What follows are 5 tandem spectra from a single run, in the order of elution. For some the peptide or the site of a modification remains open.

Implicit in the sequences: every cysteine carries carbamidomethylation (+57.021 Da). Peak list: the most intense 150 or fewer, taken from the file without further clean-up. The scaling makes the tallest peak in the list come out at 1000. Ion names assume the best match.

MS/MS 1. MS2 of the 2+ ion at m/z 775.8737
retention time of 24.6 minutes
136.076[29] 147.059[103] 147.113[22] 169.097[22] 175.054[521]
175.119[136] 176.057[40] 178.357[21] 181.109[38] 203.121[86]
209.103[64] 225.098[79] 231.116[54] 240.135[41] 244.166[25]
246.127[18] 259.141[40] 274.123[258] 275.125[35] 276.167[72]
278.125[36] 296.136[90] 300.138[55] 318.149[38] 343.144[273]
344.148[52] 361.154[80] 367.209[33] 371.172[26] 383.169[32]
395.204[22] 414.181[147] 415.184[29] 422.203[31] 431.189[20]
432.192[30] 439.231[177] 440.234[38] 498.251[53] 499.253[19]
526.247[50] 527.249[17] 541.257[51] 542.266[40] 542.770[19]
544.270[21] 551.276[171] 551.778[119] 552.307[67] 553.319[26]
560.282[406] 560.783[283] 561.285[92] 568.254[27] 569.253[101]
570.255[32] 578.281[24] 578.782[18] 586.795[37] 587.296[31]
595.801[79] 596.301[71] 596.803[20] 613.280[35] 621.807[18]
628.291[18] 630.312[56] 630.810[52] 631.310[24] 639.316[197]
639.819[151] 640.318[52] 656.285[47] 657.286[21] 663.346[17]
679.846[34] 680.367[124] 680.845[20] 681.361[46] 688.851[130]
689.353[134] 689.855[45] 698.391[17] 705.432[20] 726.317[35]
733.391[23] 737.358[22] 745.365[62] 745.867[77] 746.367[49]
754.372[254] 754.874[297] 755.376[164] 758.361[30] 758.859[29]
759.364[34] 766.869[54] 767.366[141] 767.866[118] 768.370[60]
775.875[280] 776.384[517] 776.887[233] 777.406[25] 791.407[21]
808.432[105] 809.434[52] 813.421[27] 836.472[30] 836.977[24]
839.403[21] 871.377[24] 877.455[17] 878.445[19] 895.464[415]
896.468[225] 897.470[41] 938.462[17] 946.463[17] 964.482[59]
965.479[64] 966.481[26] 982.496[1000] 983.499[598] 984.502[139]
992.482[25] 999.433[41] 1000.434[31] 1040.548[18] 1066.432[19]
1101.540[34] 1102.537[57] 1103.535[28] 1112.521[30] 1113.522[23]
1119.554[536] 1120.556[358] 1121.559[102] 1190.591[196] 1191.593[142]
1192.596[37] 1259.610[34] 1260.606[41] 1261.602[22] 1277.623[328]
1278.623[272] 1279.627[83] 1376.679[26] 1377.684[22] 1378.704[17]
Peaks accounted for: -
Likeliest peptide: unknown

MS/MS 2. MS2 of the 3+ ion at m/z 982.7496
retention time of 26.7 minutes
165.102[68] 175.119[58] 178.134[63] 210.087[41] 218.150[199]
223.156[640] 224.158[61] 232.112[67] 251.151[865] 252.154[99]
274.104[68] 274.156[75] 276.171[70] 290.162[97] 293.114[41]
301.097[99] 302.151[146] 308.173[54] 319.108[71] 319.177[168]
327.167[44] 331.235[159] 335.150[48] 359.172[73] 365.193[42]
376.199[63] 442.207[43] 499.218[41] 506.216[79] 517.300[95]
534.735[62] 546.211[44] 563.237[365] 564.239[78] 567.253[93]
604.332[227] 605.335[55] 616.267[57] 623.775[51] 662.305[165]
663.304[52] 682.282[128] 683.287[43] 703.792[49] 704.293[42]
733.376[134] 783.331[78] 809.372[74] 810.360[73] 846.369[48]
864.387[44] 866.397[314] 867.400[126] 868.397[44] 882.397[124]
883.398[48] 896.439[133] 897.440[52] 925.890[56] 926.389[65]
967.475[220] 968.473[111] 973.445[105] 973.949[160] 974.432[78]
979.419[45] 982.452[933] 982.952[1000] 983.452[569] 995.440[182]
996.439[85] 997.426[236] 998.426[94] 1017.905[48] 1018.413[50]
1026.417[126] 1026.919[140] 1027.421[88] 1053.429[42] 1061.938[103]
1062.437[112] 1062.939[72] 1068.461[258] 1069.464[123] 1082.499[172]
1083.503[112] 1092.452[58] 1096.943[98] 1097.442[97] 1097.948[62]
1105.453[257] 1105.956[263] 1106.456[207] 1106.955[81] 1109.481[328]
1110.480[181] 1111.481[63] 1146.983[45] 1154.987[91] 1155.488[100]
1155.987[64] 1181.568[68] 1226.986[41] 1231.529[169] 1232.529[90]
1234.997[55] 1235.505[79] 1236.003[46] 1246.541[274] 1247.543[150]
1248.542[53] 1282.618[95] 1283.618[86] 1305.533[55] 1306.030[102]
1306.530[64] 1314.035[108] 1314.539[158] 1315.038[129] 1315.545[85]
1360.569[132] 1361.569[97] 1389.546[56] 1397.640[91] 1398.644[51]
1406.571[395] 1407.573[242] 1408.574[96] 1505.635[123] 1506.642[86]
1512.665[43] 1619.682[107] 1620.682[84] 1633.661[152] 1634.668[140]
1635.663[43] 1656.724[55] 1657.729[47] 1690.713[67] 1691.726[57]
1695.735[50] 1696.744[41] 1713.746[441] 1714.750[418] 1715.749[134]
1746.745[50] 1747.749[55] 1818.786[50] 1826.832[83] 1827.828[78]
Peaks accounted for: -
Likeliest peptide: unknown
Seems to contain ions of: HLGGSDDTVDAYESGELAK [z=2] - 218.15 y2+ | 251.15 b2+ | 308.17 b3+ | 331.24 y3+ | 365.19 b4+ | 517.30 y5+ | 567.25 b6+ | 604.33 y6+ | 682.28 b7+ | 733.38 y7+ | 783.33 b8+ | 882.40 b9+ | 896.44 y8+ | 967.48 y9+ | 997.43 b10+ | 1068.46 b11+ | 1082.50 y10+ | 1181.57 y11+ | 1231.53 b12+ | 1282.62 y12+ | 1360.57 b13+ | 1397.64 y13+ | 1512.67 y14+ | 1633.66 b16+ | 1656.72 y16+ | 1713.75 y17+ | 1746.75 b17+ | 1826.83 y18+

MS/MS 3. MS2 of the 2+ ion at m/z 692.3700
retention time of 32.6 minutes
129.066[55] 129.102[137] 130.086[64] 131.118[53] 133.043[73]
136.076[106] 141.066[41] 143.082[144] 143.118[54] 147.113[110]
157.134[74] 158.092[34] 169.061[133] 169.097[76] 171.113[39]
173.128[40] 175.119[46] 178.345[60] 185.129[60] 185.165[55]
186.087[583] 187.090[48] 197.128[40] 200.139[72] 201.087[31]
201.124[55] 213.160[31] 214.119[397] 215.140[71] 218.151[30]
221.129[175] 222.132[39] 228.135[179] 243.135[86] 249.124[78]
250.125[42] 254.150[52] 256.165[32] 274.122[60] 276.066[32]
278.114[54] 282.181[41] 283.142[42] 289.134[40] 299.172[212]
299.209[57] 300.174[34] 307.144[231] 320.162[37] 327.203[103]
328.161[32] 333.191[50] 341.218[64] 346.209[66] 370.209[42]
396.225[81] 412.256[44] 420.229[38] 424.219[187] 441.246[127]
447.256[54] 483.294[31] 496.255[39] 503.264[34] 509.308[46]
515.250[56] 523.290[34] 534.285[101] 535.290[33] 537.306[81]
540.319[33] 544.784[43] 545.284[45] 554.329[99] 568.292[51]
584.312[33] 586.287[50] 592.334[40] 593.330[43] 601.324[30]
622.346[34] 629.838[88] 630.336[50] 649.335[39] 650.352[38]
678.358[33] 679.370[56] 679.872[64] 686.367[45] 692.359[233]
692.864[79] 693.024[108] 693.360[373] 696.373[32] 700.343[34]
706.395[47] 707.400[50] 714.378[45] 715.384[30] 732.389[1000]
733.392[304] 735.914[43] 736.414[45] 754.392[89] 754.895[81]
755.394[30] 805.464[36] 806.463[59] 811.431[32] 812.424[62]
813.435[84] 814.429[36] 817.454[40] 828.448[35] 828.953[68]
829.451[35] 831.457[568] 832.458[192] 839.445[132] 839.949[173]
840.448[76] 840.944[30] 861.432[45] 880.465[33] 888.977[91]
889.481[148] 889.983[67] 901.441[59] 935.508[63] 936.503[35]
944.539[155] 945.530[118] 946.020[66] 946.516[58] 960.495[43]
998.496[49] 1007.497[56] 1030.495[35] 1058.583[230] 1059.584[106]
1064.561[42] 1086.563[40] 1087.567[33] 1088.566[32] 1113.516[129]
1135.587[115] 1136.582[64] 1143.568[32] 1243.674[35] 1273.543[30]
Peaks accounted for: -
Likeliest peptide: unassigned
Seems to contain ions of: AAALNIVPTSTGAAK [z=2] - 143.08 b2+ | 147.11 y1+ | 214.12 b3+ | 218.15 y2+ | 327.20 b4+ | 346.21 y4+ | 441.25 b5+ | 447.26 y5+ | 534.29 y6+ | 554.33 b6+ | 732.39 y8+ | 831.46 y9+ | 944.54 y10+ | 1058.58 y11+

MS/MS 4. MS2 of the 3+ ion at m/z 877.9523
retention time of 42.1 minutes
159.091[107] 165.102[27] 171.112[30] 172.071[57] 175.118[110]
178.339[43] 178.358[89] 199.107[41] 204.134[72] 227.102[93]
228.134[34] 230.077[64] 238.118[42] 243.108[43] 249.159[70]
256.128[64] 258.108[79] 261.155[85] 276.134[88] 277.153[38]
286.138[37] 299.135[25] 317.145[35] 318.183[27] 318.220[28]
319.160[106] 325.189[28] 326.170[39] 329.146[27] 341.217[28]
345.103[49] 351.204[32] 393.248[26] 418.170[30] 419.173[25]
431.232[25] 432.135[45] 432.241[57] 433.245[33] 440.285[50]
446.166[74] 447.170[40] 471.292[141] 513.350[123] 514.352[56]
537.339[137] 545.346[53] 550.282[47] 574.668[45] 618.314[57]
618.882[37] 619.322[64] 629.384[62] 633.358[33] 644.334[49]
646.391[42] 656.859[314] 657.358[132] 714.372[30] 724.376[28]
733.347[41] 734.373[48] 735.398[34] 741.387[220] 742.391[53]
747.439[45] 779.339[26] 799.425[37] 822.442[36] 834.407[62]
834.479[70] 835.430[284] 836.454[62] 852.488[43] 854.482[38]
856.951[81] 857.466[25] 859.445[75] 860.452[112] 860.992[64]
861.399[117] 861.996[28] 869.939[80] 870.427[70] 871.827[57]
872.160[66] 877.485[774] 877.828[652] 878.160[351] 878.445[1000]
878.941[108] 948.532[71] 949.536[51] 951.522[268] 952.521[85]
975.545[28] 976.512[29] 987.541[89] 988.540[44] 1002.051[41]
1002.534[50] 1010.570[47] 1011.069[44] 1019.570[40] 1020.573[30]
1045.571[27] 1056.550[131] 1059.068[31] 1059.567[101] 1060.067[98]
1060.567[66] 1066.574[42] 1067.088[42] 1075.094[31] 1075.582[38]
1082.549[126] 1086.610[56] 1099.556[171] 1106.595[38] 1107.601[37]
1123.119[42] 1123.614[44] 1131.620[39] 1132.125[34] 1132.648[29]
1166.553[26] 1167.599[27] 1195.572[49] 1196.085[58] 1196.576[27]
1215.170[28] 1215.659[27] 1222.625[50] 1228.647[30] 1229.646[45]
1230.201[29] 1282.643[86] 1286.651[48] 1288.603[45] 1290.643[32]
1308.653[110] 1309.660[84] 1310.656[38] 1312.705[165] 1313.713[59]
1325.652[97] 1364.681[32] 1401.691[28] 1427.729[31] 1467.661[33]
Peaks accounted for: -
Likeliest peptide: none found

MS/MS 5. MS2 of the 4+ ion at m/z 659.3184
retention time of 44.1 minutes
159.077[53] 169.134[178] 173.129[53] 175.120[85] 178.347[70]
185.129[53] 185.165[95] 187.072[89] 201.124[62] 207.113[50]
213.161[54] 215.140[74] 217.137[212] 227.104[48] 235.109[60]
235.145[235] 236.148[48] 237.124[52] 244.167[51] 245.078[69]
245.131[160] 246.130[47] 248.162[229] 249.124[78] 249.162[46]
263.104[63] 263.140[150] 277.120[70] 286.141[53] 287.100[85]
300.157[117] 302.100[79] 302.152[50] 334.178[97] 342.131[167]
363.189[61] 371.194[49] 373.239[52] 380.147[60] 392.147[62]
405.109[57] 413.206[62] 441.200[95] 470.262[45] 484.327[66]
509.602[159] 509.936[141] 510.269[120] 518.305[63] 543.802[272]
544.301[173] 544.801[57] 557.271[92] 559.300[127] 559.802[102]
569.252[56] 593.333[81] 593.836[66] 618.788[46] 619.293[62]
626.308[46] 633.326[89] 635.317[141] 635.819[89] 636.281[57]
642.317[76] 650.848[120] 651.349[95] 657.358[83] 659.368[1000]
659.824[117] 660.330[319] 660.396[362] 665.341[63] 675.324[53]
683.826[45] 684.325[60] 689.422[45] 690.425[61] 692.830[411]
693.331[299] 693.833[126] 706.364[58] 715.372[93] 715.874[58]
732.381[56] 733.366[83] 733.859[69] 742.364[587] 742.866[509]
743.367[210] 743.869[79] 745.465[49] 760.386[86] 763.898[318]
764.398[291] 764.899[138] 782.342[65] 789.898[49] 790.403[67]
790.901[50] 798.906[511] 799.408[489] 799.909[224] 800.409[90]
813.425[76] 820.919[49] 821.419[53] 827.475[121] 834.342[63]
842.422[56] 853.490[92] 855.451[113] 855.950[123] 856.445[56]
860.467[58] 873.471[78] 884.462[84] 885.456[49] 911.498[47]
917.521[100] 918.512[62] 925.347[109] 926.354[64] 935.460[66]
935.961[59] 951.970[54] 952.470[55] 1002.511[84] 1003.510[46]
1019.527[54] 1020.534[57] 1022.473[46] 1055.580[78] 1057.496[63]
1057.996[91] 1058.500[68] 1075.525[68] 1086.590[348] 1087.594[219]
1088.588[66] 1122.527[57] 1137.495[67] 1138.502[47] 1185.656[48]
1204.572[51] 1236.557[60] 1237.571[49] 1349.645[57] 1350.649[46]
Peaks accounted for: -
Likeliest peptide: not identified

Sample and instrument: The sample analysed here came from Arabidopsis thaliana. Sample conditions: material: whole seedlings; time: 11 days old. Peptides were produced with trypsin as the protease. The mass spectrometer used was Orbitrap Fusion Lumos, with HCD as the fragmentation method.